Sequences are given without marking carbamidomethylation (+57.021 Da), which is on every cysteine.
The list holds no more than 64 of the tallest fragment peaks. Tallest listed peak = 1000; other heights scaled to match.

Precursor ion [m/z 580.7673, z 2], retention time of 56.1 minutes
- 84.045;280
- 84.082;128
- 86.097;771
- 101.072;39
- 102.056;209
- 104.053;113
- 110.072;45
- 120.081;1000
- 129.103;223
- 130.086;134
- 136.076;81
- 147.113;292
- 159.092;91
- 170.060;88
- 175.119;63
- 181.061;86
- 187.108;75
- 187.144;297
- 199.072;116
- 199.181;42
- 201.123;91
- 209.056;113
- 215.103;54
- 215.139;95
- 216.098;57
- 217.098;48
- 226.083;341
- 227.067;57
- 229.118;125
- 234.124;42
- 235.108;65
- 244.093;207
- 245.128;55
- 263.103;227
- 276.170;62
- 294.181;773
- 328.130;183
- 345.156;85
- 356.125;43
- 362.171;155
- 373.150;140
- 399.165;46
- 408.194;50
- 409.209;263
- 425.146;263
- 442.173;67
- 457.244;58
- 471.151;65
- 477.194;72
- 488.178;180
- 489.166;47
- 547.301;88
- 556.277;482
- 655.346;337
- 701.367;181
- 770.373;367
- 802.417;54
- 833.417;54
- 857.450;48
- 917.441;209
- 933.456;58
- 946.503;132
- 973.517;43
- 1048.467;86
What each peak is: 84.045 = immonium E-H2O, 84.082 = immonium K-NH3, 102.056 = a1, 120.081 = immonium F, 129.103 = y1-H2O, 130.086 = y1-NH3, 147.113 = y1, 187.108 = internal DV-CO, 215.103 = internal DV, 216.098 = a2, 226.083 = b2-H2O, 227.067 = b2-NH3, 235.108 = internal FD-CO, 244.093 = b2, 263.103 = internal FD, 276.170 = y2-H2O, 294.181 = y2, 362.171 = internal FDV, 373.150 = b3-H2O, 409.209 = y3, 477.194 = internal DVFD, 488.178 = b4-H2O, 489.166 = b4-NH3, 556.277 = y4, 655.346 = y5, 770.373 = y6, 917.441 = y7
Putative peptide: ENFDVFDFK [confident, 99%]
Calculated mass: 1159.5186 Da
Precursor mass error: +1.3 ppm
Cleavages seen: 7 of 8
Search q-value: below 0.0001
Protein: 2,5-didehydrogluconate reductase DkgA (dkgA, A0A6L9JIA6)
Location: 240-248
Neutral mass: 1159.520 Da
Stretches of unproven order: E1-N2

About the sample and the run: The sample was prepared from Photorhabdus laumondii. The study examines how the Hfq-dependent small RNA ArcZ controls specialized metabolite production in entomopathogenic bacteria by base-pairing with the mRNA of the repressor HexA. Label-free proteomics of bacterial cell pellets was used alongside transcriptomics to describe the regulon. The digesting enzyme was trypsin. Source instrument: Q Exactive.